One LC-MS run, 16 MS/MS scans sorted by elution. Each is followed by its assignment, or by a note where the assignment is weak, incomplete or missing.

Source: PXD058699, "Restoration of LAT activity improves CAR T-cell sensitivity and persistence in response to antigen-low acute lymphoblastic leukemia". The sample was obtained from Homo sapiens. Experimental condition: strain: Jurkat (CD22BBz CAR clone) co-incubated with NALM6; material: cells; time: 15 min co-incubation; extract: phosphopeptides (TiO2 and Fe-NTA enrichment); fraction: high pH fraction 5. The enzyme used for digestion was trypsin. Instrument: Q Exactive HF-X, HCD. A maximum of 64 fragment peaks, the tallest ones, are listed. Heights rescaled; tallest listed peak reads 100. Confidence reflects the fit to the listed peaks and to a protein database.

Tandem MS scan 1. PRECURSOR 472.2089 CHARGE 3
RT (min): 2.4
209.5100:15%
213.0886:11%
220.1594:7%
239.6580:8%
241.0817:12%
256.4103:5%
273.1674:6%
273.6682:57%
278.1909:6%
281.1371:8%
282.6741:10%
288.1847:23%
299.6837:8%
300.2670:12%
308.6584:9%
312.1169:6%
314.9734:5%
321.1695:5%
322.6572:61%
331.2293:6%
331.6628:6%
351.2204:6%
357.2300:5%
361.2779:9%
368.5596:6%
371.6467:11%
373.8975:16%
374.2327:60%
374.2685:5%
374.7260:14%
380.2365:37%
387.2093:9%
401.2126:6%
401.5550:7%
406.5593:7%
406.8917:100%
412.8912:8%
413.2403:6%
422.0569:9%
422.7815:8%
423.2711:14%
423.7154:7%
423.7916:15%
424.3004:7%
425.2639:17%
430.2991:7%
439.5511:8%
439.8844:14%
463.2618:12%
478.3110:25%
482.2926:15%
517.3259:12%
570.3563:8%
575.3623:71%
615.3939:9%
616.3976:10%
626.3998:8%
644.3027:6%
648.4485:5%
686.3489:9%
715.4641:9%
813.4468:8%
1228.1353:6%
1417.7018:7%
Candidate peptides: no confident match

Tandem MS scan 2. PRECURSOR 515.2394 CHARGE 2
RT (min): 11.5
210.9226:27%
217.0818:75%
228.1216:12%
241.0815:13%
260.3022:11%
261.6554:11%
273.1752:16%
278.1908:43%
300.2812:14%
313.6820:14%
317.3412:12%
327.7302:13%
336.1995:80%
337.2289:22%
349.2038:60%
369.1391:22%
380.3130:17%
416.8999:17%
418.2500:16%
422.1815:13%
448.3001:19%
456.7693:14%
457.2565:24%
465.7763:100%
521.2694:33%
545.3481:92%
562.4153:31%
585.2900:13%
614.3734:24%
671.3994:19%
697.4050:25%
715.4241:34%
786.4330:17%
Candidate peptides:
1) SETS[Phospho]PVAPR[Label:13C(6)] (high, 90%)
2) SET[Phospho]SPVAPR[Label:13C(6)] (very low, 5%)
The peaks do not settle the modification site.
Chemical formula: C33[13C]6H67N12O18P | Source protein: Rap guanine nucleotide exchange factor 2 (RAPGEF2, Q9Y4G8)
Ion assignments under the best match: {"b2": 217.0818, "y5^2": 273.1752, "y2": 278.1908, "y4": 448.3001, "y5": 545.3481, "y6-H3PO4": 614.3734, "y7-H3PO4": 715.4241}

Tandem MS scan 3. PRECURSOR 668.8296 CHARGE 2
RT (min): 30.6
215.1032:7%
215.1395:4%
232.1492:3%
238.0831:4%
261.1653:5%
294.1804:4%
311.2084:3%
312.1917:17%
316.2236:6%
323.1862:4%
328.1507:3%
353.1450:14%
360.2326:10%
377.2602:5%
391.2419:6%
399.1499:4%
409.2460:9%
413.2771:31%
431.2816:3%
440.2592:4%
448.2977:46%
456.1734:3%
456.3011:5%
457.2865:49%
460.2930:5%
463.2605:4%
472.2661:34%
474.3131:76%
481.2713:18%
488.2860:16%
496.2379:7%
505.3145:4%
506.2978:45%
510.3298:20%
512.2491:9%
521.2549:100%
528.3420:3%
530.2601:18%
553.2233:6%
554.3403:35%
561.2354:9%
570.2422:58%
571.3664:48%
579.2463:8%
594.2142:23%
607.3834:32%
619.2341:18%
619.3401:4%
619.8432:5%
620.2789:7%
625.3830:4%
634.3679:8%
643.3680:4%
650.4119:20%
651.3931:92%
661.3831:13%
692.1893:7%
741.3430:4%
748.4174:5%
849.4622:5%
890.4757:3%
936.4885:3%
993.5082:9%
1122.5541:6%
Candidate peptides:
1) DVEGSTSPQIGDK[Label:2H(4)] (high, 85%)
Chemical formula: C54H85[2H]4N15O24 | Source protein: Cold shock domain-containing protein E1 (CSDE1, O75534)
Ion assignments: {"b2": 215.1032, "y3": 323.1862, "y6-H2O": 643.3680, "y6": 661.3831, "y7": 748.4174, "y8": 849.4622, "y9": 936.4885, "y10": 993.5082, "y11": 1122.5541}

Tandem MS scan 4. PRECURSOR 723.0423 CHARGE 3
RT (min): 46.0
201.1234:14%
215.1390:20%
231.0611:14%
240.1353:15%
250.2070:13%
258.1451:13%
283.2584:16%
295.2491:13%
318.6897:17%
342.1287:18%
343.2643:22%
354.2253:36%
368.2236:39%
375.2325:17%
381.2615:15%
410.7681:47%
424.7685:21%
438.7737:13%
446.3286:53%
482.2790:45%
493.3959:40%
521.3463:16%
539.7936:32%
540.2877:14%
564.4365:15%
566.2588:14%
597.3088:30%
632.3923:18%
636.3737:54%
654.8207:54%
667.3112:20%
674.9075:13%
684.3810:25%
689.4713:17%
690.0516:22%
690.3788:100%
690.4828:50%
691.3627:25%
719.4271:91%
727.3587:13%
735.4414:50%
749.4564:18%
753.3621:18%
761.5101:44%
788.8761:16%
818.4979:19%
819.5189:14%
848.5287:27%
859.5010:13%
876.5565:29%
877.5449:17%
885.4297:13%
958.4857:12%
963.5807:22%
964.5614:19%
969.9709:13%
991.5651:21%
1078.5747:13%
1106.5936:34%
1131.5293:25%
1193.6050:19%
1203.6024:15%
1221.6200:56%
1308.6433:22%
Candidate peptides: not identified

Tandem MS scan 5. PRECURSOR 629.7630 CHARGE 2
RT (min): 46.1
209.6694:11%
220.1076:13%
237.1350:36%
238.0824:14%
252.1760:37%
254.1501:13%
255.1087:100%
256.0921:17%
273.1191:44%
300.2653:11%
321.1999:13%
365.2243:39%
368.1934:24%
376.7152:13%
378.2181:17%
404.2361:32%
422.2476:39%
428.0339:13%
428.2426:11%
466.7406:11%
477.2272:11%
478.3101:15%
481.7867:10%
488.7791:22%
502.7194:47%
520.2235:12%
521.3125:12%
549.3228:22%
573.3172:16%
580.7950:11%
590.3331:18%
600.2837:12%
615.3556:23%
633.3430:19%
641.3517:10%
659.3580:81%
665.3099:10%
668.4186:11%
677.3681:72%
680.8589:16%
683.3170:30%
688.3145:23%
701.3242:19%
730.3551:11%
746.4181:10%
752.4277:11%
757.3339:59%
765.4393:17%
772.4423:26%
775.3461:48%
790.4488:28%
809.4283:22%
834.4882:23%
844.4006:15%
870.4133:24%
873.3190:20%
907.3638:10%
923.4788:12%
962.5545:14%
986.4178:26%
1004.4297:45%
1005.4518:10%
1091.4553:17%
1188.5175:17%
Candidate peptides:
1) NGTLSS[Phospho]VTS[Phospho]AR[Label:13C(6)] (high, 85%)
2) NGTLS[Phospho]SVTS[Phospho]AR[Label:13C(6)] (very low, 10%)
The peaks do not settle the modification site.
Chemical formula: C37[13C]6H79N15O24P2 | Source protein: Endothelial cell-selective adhesion molecule (ESAM, Q96AP7)
Ion assignments under the best match: {"y2": 252.1760, "b3-H2O": 255.1087, "b3-NH3": 256.0921, "b3": 273.1191, "y3-H3PO4": 321.1999, "b4-H2O": 368.1934, "y4-H3PO4": 422.2476, "y4": 520.2235, "y5-H3PO4": 521.3125, "y6-H3PO4": 688.3145, "y7-H3PO4": 775.3461, "y7": 873.3190}

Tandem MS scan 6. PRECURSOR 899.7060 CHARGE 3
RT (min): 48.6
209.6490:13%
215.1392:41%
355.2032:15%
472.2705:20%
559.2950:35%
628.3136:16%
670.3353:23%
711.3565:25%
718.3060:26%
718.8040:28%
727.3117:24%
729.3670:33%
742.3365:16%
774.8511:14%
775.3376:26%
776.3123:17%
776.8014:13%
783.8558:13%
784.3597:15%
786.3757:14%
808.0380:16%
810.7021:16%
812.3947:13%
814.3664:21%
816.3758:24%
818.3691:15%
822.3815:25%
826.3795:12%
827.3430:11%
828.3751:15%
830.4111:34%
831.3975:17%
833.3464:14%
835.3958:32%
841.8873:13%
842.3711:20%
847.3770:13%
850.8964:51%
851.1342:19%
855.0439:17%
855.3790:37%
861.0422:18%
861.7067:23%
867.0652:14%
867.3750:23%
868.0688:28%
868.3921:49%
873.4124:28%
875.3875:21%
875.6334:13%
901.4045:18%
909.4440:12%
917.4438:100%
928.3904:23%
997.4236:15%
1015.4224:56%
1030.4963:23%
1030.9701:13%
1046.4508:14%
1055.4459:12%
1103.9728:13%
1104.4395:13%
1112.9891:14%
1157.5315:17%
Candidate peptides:
1) EIK[Label:2H(4)]DS[Phospho]TSQHDDDNISTTS[Phospho]GFSSR[Label:13C(6)] (very low, 35%)
2) EIK[Label:2H(4)]DSTS[Phospho]QHDDDNISTTS[Phospho]GFSSR[Label:13C(6)] (very low, 35%)
3) EIK[Label:2H(4)]DST[Phospho]SQHDDDNISTTS[Phospho]GFSSR[Label:13C(6)] (very low, 15%)
The peaks do not settle the modification site.
Source protein: Nuclear pore complex protein Nup153 (NUP153, P49790)
Ion assignments under the best match: {"a2": 215.1392, "y3": 355.2032, "b4-H2O": 472.2705, "y5": 559.2950, "y6-H3PO4": 628.3136, "y7-H3PO4": 729.3670, "y7": 827.3430, "y8-H3PO4": 830.4111, "y9-H3PO4": 917.4438, "y8": 928.3904, "y9": 1015.4224}

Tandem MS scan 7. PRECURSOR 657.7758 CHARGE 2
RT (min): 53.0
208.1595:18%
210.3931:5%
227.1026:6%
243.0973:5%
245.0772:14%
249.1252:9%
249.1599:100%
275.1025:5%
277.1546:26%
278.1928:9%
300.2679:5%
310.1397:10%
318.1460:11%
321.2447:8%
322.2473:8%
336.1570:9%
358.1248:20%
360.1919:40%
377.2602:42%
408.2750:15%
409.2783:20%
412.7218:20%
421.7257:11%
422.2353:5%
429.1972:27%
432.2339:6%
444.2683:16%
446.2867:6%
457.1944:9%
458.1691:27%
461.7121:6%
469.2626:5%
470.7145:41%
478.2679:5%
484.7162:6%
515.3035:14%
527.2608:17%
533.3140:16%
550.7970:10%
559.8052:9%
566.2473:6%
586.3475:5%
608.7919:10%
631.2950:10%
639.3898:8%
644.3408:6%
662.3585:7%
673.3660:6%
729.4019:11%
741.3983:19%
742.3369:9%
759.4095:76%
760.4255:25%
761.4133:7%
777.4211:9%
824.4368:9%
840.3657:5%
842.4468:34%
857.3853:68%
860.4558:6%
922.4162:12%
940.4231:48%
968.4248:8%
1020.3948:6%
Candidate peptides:
1) YIT[Phospho]PESS[Phospho]PVR[Label:13C(6)] (high, 90%)
2) YIT[Phospho]PES[Phospho]SPVR[Label:13C(6)] (very low, 5%)
The peaks do not settle the modification site.
Chemical formula: C45[13C]6H83N13O23P2 | Source protein: TBC1 domain family member 16 (TBC1D16, Q8TBP0)
Ion assignments under the best match: {"int. PE": 227.1026, "a2": 249.1599, "b2": 277.1546, "b3-H3PO4": 360.1919, "y3": 377.2602, "y7^2": 429.1972, "y4-H3PO4": 446.2867, "b3": 458.1691, "y8-H3PO4^2": 470.7145, "y9-H3PO4^2": 527.2608, "y5-H3PO4": 533.3140, "p-H3PO4^2": 608.7919, "y5": 631.2950, "y6-H3PO4": 662.3585, "y7-H3PO4": 759.4095, "y7-NH3": 840.3657, "y7": 857.3853, "y8-H3PO4": 940.4231, "y8-H2O": 1020.3948}

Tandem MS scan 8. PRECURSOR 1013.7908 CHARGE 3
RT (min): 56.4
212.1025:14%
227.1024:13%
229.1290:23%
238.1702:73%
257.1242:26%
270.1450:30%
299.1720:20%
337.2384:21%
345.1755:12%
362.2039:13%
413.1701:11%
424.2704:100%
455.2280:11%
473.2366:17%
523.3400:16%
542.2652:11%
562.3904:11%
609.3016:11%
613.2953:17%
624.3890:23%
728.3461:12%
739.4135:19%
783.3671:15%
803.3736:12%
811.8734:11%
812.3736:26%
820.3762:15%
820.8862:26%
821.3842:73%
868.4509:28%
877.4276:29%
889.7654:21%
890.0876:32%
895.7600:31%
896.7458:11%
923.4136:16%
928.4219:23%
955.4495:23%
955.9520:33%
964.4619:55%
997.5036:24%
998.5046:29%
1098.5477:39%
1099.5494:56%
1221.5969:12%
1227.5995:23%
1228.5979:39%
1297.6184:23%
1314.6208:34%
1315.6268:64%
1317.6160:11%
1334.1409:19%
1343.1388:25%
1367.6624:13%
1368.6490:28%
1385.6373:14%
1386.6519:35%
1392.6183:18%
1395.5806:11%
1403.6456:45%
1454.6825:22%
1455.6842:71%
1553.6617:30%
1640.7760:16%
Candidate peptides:
1) GGAAPEGPNEAEVTS[Phospho]GK[Label:2H(4)]PEQEVPDAEEEK[Label:2H(4)] (low, 40%)
2) GGAAPEGPNEAEVT[Phospho]SGK[Label:2H(4)]PEQEVPDAEEEK[Label:2H(4)] (very low, 20%)
The peaks do not settle the modification site.
Ion assignments under the best match: {"a4": 229.1290, "b4": 257.1242, "y5": 609.3016, "y7-H2O": 803.3736, "y7": 821.3842, "b19-NH3^2": 923.4136, "y25-H3PO4^2": 1343.1388, "y12-H2O": 1385.6373, "y12": 1403.6456}

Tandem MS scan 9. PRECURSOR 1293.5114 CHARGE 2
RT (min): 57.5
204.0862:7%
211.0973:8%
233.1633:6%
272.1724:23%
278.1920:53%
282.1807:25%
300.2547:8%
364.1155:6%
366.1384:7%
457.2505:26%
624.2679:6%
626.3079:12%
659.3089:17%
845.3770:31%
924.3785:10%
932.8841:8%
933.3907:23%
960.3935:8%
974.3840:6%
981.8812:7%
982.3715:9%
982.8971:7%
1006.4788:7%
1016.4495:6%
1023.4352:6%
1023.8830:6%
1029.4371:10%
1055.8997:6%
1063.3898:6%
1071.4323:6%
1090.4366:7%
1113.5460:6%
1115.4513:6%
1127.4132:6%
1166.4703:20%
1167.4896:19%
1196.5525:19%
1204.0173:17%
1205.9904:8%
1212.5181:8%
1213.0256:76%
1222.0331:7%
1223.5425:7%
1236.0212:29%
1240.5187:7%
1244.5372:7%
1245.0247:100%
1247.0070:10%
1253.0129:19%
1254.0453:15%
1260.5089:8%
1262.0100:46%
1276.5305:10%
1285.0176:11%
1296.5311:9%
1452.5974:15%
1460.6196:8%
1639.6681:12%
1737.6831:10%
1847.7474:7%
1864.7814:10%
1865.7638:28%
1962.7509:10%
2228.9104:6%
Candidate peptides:
1) IFSEM[Oxidation]PEGESAQHS[Phospho]DGESDFER[Label:13C(6)] (high, 90%)
Chemical formula: C97[13C]6H151N28O46PS | Source protein: Zinc finger and SCAN domain-containing protein 2 (ZSCAN2, Q7Z7L9)
Ion assignments: {"a2": 233.1633, "int. SEM[Oxidation]": 364.1155, "y3": 457.2505, "b5": 624.2679, "y5": 659.3089, "y7": 845.3770, "y17-H3PO4^2": 932.8841, "y8": 960.3935, "y17^2": 981.8812, "y9-H3PO4": 1029.4371, "y9": 1127.4132, "y10-H3PO4": 1166.4703, "p-H3PO4^2": 1244.5372, "p-NH3^2": 1285.0176, "y13-H3PO4": 1452.5974, "y17-H3PO4": 1864.7814, "y17": 1962.7509}

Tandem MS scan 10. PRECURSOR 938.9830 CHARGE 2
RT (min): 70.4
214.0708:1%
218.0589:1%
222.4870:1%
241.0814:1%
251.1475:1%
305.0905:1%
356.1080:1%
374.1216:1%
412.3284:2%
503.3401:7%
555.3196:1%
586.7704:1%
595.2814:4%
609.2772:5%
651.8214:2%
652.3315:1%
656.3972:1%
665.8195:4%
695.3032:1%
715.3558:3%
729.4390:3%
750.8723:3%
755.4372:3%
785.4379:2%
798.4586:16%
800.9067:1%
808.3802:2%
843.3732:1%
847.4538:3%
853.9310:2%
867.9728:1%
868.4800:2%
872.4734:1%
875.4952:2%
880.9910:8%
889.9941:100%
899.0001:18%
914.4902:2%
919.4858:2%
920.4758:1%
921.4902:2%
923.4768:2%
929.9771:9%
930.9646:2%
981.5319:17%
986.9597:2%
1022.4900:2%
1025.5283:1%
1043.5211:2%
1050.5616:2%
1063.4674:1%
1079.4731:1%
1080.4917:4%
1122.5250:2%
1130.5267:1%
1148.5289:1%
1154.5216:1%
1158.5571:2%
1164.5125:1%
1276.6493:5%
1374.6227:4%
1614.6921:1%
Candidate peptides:
1) LGGLR[Label:13C(6)]PES[Phospho]PESLTSVSR[Label:13C(6)] (high, 85%)
Chemical formula: C63[13C]12H130N23O30P | Source protein: Coiled-coil domain-containing protein 86 (CCDC86, Q9H6F5)
Ion assignments: {"y2-NH3": 251.1475, "b5": 503.3401, "y5": 555.3196, "b7": 729.4390, "y7": 755.4372, "b8-H3PO4": 798.4586, "y15^2": 853.9310, "p-H3PO4^2": 889.9941, "p-H2O^2": 929.9771, "y9": 981.5319, "y10-H3PO4": 1050.5616, "b10": 1122.5250, "y10-H2O": 1130.5267, "y10": 1148.5289, "y12-H3PO4": 1276.6493, "y12": 1374.6227}

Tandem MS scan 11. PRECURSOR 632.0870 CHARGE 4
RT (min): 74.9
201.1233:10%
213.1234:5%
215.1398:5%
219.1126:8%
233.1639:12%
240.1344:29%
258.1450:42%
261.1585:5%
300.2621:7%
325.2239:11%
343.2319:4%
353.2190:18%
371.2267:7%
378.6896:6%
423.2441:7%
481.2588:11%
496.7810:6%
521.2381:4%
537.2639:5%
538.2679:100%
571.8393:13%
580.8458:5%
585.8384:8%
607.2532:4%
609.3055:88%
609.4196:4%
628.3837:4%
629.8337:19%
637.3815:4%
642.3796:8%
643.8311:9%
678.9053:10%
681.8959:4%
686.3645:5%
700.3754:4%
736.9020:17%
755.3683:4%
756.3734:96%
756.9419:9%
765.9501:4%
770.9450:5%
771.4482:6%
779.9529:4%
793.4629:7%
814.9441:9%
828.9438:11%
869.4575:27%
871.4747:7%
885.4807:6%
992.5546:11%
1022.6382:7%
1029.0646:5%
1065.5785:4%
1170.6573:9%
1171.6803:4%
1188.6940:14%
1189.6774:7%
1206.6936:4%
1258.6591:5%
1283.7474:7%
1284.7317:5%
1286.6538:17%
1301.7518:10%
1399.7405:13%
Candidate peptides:
1) GVTIPYR[Label:13C(6)]PK[Label:2H(4)]PSSS[Phospho]PVIFAGGQDR[Label:13C(6)] (low, 55%)
2) GVTIPYR[Label:13C(6)]PK[Label:2H(4)]PS[Phospho]SSPVIFAGGQDR[Label:13C(6)] (very low, 15%)
3) GVTIPYR[Label:13C(6)]PK[Label:2H(4)]PSS[Phospho]SPVIFAGGQDR[Label:13C(6)] (very low, 15%)
The peaks do not settle the modification site.
Source protein: Poly(rC)-binding protein 2 (PCBP2, Q15366)
Ion assignments under the best match: {"int. VT": 201.1233, "int. TI": 215.1398, "int. FA": 219.1126, "int. IF-CO": 233.1639, "b3-H2O": 240.1344, "b3": 258.1450, "int. IF": 261.1585, "a4": 343.2319, "b4-H2O": 353.2190, "b4": 371.2267, "y7^2": 378.6896, "int. PYR[Label:13C(6)]": 423.2441, "y5-NH3": 521.2381, "y5": 538.2679, "y6": 609.3055, "b13-H3PO4^2": 681.8959, "y7": 756.3734, "b15-H3PO4^2": 779.9529, "b7": 793.4629, "b15^2": 828.9438, "y8": 869.4575, "b16^2": 885.4807, "b9": 1022.6382, "y19-H3PO4^2": 1029.0646, "y10": 1065.5785}

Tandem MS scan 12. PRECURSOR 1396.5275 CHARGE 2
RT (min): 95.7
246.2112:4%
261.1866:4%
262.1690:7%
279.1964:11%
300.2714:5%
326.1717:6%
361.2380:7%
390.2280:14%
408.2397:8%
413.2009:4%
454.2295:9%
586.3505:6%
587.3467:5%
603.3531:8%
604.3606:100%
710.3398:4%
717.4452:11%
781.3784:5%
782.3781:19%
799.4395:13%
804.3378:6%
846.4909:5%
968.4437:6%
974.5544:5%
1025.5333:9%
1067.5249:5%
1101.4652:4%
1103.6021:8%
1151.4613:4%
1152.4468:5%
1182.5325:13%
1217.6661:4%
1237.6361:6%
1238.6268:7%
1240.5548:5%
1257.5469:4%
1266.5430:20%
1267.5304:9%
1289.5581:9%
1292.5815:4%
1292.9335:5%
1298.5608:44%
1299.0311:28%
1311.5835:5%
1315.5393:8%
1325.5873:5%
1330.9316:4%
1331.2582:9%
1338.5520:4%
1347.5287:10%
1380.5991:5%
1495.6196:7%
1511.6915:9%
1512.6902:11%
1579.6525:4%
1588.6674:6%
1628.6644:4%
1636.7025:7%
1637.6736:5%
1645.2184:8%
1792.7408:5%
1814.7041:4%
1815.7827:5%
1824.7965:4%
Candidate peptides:
1) R[Label:13C(6)]EFVEDGEVDES[Phospho]DIS[Phospho]DFEDM[Oxidation]DK[Label:2H(4)] (high, 90%)
Chemical formula: C102[13C]6H158[2H]4N26O54P2S | Source protein: Protein MAK16 homolog (MAK16, Q9BXY0)
Ion assignments: {"y3": 413.2009, "b6": 782.3781, "y6": 804.3378, "b8": 968.4437, "y9-H3PO4": 1101.4652, "b10": 1182.5325, "b11": 1311.5835, "p-H3PO4^2": 1347.5287, "b12-H3PO4": 1380.5991, "b13-H3PO4": 1495.6196}

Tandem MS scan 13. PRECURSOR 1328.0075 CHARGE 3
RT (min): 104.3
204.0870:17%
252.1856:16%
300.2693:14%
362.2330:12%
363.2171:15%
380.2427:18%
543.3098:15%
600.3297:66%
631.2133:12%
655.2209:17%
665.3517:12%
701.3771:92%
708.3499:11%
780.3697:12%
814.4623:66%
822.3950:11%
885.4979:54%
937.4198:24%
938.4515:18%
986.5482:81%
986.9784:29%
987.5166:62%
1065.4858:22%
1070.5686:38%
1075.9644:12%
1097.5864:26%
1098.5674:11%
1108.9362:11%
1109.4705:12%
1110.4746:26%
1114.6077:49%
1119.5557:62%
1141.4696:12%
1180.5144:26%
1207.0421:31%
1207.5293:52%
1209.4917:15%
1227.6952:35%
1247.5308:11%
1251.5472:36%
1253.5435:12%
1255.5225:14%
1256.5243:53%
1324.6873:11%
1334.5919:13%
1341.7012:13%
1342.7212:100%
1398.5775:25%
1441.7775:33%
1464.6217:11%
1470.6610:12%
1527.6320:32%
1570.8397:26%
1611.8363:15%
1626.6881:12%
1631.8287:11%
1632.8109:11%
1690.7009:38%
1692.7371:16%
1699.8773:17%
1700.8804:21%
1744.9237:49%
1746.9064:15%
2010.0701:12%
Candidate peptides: unidentified

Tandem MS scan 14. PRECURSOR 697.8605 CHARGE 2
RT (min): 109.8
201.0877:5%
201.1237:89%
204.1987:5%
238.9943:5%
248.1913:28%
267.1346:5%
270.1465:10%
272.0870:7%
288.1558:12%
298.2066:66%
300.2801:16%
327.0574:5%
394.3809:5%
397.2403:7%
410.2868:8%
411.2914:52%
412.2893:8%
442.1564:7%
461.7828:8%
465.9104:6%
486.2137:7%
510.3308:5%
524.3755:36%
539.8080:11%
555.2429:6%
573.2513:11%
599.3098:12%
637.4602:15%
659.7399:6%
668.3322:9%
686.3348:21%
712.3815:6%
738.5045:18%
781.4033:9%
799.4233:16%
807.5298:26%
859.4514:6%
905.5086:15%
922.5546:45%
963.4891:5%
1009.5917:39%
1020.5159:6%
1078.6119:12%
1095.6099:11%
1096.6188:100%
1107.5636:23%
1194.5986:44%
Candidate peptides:
1) SLSSDS[Phospho]TLLLFK[Label:2H(4)] (very high, 99%)
Chemical formula: C59H96[2H]4N13O23P | Source protein: Claspin (CLSPN, Q9HAW4)
Ion assignments: {"b2": 201.1237, "b3-H2O": 270.1465, "b3": 288.1558, "y2": 298.2066, "y3": 411.2914, "y8-H3PO4^2": 461.7828, "y4": 524.3755, "y5": 637.4602, "y6": 738.5045, "y7-H3PO4": 807.5298, "y7": 905.5086, "y8-H3PO4": 922.5546, "y9-H3PO4": 1009.5917, "y10-H3PO4": 1096.6188, "y9": 1107.5636, "y10": 1194.5986}

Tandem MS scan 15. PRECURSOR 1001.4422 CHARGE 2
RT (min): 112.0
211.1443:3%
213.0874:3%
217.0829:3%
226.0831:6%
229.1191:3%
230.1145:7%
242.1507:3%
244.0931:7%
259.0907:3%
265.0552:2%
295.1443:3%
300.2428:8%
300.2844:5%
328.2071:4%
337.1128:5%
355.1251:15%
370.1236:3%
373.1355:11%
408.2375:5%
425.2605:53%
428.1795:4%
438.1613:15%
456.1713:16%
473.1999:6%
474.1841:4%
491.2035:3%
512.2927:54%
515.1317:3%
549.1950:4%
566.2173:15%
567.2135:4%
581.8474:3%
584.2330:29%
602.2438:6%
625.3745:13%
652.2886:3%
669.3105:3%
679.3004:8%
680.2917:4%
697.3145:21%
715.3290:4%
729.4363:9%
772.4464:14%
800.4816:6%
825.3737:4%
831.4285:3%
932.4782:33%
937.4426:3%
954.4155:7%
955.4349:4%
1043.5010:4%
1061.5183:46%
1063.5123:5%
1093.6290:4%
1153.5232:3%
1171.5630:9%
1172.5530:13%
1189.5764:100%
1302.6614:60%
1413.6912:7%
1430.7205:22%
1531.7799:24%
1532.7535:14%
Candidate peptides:
1) SS[Phospho]SETQIQEC[Carbamidomethyl]FLSPFR[Label:13C(6)] (very low, 35%)
2) SSS[Phospho]ETQIQEC[Carbamidomethyl]FLSPFR[Label:13C(6)] (very low, 35%)
3) S[Phospho]SSETQIQEC[Carbamidomethyl]FLSPFR[Label:13C(6)] (very low, 25%)
The peaks do not settle the modification site.
Source protein: DNA repair and recombination protein RAD54-like (RAD54L, Q92698)
Ion assignments under the best match: {"int. SE": 217.0829, "int. TQ": 230.1145, "int. QI": 242.1507, "b3-H3PO4": 244.0931, "y2": 328.2071, "b4-H3PO4": 373.1355, "y3-NH3": 408.2375, "y3": 425.2605, "b5-H3PO4": 474.1841, "y4": 512.2927, "b6-H3PO4": 602.2438, "y5": 625.3745, "b7-H3PO4": 715.3290, "y6": 772.4464, "y7": 932.4782, "y8-H2O": 1043.5010, "y8": 1061.5183, "y9-H2O": 1171.5630, "y9-NH3": 1172.5530, "y9": 1189.5764, "y10": 1302.6614, "y11-NH3": 1413.6912, "y11": 1430.7205, "y12": 1531.7799}

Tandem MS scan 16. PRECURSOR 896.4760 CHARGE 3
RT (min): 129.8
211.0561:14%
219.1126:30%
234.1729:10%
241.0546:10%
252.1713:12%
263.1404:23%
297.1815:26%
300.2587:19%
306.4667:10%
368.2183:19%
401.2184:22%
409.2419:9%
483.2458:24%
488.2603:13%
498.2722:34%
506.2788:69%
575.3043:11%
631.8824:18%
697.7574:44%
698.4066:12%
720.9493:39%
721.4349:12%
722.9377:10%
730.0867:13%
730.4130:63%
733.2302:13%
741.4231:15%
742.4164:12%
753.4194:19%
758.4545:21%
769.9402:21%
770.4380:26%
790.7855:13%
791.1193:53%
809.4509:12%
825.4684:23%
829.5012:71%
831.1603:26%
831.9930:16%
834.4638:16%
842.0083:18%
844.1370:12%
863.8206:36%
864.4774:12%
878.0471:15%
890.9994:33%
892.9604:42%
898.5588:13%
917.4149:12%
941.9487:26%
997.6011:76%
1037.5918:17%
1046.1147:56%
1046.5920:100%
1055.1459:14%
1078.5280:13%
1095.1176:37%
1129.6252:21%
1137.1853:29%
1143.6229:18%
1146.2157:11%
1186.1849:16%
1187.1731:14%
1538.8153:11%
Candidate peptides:
1) AFLS[Phospho]PPTLLEGPLR[Label:13C(6)]LS[Phospho]PLLPGGGGR[Label:13C(6)] (high, 90%)
Chemical formula: C104[13C]12H193N31O37P2 | Source protein: Melanoma inhibitory activity protein 2 (MIA2, Q96PC5)
Ion assignments: {"b2": 219.1126, "b4-H3PO4": 401.2184, "b5-H3PO4": 498.2722, "y6": 506.2788, "y15-H3PO4^2": 720.9493, "y14^2": 741.4231, "y15^2": 769.9402, "y15^2 13C": 770.4380, "b8-H3PO4": 809.4509, "y9": 829.5012, "y16^2": 834.4638, "y17-H3PO4^2": 842.0083, "p-H3PO4^3": 863.8206, "y17^2": 890.9994, "y18-H3PO4^2": 898.5588, "y20-H3PO4^2": 997.6011, "y20-H2O^2": 1037.5918, "y20^2": 1046.5920, "y21^2": 1095.1176, "y22-H3PO4^2": 1129.6252}